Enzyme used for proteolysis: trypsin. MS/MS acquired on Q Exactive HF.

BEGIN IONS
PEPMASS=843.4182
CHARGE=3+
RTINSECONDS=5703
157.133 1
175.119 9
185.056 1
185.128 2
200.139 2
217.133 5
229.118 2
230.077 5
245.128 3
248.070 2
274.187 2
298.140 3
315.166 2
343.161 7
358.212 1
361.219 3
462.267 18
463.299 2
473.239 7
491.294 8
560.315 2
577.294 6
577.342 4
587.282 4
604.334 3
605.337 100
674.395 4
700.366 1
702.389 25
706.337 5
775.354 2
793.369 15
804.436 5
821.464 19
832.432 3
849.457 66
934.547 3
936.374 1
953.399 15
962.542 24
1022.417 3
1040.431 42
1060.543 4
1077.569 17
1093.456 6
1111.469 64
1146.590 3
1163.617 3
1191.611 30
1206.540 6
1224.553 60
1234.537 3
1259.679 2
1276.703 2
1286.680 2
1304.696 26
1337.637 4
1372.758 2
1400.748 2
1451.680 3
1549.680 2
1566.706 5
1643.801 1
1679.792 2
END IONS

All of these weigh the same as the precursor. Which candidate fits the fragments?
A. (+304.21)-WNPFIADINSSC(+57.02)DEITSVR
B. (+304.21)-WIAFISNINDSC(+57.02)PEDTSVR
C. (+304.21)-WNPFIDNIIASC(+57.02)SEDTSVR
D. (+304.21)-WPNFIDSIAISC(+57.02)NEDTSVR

The answer is C.

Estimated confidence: 99%
Annotation: 157.13: internal-IA-CO | 175.12: y1 | 185.13: internal-IA | 217.13: internal-PF-CO | 229.12: internal-ID | 230.08: internal-DN | 245.13: internal-PF | 248.07: internal-SC(+57.02) | 274.19: y2 | 343.16: internal-IDN | 358.21: internal-PFI | 361.22: y3 | 462.27: y4 | 463.30: a1 | 473.24: internal-PFID | 491.29: b1 | 577.29: y5 | 577.34: a2 | 587.28: internal-PFIDN | 605.34: b2 | 674.40: a3 | 700.37: internal-PFIDNI | 702.39: b3 | 706.34: y6 | 775.35: y7-H2O | 793.37: y7 | 821.46: a4 | 832.43: b4-NH3 | 849.46: b4 | 934.55: a5 | 936.37: y8-NH3 | 953.40: y8 | 962.54: b5 | 1022.42: y9-H2O | 1040.43: y9 | 1060.54: b6-NH3 | 1077.57: b6 | 1093.46: y10-H2O | 1111.47: y10 | 1163.62: a7 | 1191.61: b7 | 1206.54: y11-H2O | 1224.55: y11 | 1276.70: a8 | 1286.68: b8-H2O | 1304.70: b8 | 1337.64: y12 | 1400.75: b9-NH3 | 1451.68: y13 | 1549.68: y14-NH3 | 1566.71: y14 | 1679.79: y15